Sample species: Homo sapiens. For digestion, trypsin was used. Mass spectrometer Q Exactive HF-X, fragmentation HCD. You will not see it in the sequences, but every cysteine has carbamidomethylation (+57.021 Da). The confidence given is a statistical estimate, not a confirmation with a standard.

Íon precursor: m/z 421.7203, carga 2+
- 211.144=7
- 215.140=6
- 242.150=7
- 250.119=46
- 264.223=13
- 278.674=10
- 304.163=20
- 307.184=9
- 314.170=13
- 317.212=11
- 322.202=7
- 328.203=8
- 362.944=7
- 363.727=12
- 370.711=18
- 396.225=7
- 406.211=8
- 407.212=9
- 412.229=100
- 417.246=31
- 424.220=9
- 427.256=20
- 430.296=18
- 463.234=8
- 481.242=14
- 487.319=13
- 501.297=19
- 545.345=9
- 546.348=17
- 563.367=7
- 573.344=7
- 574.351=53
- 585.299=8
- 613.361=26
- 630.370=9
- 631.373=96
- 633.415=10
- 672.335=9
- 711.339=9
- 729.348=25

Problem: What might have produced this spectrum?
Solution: LGSGPS(ph)IK(+4) 99%

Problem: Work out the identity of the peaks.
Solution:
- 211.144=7 unassigned
- 215.140=6 unassigned
- 242.150=7 unassigned
- 250.119=46 unassigned
- 264.223=13 y2
- 278.674=10 unassigned
- 304.163=20 unassigned
- 307.184=9 unassigned
- 314.170=13 unassigned
- 317.212=11 unassigned
- 322.202=7 unassigned
- 328.203=8 unassigned
- 362.944=7 unassigned
- 363.727=12 unassigned
- 370.711=18 unassigned
- 396.225=7 unassigned
- 406.211=8 unassigned
- 407.212=9 unassigned
- 412.229=100 unassigned
- 417.246=31 unassigned
- 424.220=9 unassigned
- 427.256=20 unassigned
- 430.296=18 y4-H3PO4
- 463.234=8 unassigned
- 481.242=14 b6-H3PO4
- 487.319=13 y5-H3PO4
- 501.297=19 unassigned
- 545.345=9 unassigned
- 546.348=17 unassigned
- 563.367=7 unassigned
- 573.344=7 unassigned
- 574.351=53 y6-H3PO4
- 585.299=8 y5
- 613.361=26 unassigned
- 630.370=9 unassigned
- 631.373=96 y7-H3PO4
- 633.415=10 unassigned
- 672.335=9 y6
- 711.339=9 y7-H2O
- 729.348=25 y7

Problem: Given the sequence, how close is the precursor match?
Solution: Error in ppm: +1.4 (calculated m/z 421.7197).

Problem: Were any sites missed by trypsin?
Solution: The peptide contains none.

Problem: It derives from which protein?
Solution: Securin (PTTG1, O95997), residues 26 to 33 (other genes whose proteins hold it: 1).

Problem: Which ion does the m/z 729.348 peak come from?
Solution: At m/z 729.348 the ion is y7, which denotes the last 7 residues (GSGPSIK), charge 1+.